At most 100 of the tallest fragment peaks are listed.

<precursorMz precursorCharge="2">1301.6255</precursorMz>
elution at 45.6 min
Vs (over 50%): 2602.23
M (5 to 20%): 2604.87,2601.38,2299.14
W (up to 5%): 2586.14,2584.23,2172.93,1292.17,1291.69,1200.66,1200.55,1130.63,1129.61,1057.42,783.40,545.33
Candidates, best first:
- DGMPC(+57.02)GPDNIMLTAGSQQALDLIGK, probable
Formula: C108H180N30O38S3
Monoisotopic mass: 2601.2237 Da
Mass error: +4.9 ppm
Explained intensity: 76%
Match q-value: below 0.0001
Source protein: Aminotransferase class I family protein (CCNA_02244, A0A0H3C9C3)
Residues: 109-133
Measured neutral mass: 2601.236 Da
Matched peaks:
mz,ion
545.33,y5
1057.42,b10
1129.61,y11
1200.66,y12
2172.93,b21
2299.14,y22
2602.23,precursor

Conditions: The sample was prepared from Caulobacter vibrioides NA1000. Sample conditions: strain: NA1000; material: whole cells. Proteolysis: trypsin. Instrument: timsTOF Pro.